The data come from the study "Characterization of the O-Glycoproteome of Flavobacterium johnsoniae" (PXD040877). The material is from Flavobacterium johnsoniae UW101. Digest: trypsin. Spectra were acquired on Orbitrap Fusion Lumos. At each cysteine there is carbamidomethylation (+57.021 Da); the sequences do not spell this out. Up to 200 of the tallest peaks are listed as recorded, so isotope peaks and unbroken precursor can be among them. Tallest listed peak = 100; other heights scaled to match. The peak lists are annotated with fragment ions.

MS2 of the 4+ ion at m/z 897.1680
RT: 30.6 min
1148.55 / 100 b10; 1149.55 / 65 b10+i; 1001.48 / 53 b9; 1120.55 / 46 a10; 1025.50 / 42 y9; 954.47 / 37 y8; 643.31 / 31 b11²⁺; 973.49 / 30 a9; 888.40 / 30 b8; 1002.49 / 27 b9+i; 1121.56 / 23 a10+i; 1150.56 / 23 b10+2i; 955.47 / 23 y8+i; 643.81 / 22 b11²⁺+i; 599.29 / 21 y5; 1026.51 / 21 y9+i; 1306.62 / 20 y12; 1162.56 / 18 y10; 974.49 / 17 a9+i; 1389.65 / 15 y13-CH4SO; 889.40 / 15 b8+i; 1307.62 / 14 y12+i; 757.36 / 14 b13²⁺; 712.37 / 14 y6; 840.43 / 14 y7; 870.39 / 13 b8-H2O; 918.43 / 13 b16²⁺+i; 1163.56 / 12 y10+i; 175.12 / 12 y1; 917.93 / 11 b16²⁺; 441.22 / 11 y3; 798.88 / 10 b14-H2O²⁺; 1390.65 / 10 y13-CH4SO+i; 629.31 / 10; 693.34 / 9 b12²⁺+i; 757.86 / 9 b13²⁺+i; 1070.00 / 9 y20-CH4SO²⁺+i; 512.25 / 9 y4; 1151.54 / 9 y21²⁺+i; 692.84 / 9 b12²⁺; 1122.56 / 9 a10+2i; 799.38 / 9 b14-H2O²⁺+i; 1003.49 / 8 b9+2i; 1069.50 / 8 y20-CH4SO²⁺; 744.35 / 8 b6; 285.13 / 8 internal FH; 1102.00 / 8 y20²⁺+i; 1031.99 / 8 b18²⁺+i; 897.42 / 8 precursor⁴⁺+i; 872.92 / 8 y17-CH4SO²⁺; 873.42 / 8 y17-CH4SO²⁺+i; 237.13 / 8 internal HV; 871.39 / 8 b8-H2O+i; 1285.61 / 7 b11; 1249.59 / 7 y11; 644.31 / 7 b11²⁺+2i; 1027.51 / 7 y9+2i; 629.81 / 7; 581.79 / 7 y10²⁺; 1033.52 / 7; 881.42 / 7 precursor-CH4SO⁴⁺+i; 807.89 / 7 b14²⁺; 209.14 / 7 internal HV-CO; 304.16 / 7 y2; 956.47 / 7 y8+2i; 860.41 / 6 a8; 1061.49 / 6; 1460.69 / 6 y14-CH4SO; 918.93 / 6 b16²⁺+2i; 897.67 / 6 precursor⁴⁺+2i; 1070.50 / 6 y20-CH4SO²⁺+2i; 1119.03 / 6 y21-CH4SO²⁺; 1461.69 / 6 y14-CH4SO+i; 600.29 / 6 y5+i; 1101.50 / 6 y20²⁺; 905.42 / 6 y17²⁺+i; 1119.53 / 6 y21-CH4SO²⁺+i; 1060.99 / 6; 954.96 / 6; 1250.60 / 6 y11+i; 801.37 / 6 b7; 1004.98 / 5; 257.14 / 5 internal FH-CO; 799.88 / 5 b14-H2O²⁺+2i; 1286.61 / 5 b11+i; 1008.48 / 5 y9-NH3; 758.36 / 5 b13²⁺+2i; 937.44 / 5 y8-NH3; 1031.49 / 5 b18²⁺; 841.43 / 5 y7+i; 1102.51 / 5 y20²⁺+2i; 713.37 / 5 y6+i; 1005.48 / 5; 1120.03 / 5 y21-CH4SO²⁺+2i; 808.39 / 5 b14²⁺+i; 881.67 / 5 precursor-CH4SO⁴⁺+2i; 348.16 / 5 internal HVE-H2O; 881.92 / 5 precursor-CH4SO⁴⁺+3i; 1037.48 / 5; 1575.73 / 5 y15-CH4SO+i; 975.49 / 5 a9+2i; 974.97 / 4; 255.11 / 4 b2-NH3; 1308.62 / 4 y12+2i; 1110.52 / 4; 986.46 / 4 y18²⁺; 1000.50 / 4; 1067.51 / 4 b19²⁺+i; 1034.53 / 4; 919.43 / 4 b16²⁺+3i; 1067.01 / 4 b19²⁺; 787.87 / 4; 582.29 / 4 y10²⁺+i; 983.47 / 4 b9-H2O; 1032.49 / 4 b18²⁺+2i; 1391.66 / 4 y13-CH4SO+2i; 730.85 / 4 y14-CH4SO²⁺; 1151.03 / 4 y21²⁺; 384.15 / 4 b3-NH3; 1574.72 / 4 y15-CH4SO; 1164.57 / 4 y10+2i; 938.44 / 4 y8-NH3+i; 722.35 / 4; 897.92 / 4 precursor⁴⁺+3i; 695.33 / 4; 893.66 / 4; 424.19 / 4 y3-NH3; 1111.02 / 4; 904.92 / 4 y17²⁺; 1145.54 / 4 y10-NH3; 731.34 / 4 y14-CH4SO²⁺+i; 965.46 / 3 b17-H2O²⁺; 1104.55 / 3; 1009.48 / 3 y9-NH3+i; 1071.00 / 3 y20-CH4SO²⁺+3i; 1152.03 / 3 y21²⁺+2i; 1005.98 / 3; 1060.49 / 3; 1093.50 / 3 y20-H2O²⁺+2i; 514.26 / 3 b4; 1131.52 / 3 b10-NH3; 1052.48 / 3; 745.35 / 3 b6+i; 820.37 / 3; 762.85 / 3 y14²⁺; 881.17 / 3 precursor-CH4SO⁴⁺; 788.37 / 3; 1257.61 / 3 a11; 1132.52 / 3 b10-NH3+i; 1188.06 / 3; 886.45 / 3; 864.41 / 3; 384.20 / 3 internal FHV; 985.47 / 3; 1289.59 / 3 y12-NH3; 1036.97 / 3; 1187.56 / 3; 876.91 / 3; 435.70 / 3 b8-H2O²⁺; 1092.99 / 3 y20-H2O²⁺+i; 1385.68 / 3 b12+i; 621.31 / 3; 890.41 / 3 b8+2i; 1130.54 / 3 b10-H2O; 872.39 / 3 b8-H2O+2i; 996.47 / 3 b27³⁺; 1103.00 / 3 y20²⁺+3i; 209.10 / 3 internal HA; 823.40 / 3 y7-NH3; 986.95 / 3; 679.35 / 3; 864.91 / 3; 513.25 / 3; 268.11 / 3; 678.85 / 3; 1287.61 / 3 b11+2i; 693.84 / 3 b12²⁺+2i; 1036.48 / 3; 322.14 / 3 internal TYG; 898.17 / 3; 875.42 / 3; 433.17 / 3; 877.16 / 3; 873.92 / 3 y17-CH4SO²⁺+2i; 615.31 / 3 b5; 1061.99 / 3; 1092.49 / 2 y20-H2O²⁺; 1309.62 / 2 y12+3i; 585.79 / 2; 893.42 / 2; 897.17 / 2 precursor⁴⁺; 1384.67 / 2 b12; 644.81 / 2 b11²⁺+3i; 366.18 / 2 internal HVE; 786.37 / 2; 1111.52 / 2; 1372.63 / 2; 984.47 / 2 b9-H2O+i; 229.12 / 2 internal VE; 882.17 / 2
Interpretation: DREITEGSIFHVETYGLNAM[Oxidation]GSHANQLSAHER [near certain]
Explained intensity: 88%
Bonds covered: 27 of 31
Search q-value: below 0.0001
Organism: Flavobacterium johnsoniae
Stretches of unproven order: D1-I4, L17-N18